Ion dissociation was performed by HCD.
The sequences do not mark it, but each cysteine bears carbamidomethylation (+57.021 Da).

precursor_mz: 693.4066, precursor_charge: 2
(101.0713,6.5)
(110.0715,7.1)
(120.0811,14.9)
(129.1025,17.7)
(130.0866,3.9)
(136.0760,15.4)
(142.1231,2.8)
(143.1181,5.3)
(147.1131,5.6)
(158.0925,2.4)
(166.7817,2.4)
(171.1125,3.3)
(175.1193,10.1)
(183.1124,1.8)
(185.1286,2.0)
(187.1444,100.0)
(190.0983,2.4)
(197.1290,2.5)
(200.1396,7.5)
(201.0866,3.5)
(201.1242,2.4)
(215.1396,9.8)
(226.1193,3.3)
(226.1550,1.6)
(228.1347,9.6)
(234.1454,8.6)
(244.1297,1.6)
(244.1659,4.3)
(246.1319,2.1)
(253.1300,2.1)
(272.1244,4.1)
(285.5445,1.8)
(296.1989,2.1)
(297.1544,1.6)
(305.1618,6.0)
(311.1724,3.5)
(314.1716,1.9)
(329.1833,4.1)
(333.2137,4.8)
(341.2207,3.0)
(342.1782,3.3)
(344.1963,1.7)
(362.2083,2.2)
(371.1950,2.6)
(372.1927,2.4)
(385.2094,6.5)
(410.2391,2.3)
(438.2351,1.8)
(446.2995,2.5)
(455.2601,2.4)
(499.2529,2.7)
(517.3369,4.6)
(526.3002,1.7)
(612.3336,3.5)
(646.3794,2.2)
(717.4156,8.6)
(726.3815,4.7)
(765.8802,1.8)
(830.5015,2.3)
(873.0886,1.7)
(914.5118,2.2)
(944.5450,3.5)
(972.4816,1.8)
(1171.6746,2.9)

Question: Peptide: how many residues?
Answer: Peptide length = 14 residues.

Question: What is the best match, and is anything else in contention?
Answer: TIGGINIAEALVSK [secure]

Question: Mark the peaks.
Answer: {"187.1444": "a2", "129.1025": "y1-H2O", "215.1396": "b2", "228.1347": "int. IN", "234.1454": "y2", "717.4156": "y7", "200.1396": "int. IN-CO", "385.2094": "int. IAEA", "147.1131": "y1", "143.1181": "int. IG-CO", "333.2137": "y3", "517.3369": "y5", "244.1659": "a3", "272.1244": "int. AEA", "329.1833": "b4", "130.0866": "y1-NH3", "944.5450": "y9", "311.1724": "b4-H2O", "201.0866": "int. AE", "342.1782": "int. GGIN", "171.1125": "int. IG", "341.2207": "int. INI", "1171.6746": "y12", "446.2995": "y4", "197.1290": "b2-H2O", "830.5015": "y8", "646.3794": "y6", "185.1286": "int. IA", "314.1716": "int. IAE"}

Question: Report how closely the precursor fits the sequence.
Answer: The calculated m/z is 693.4036, so the error is +4.4 ppm.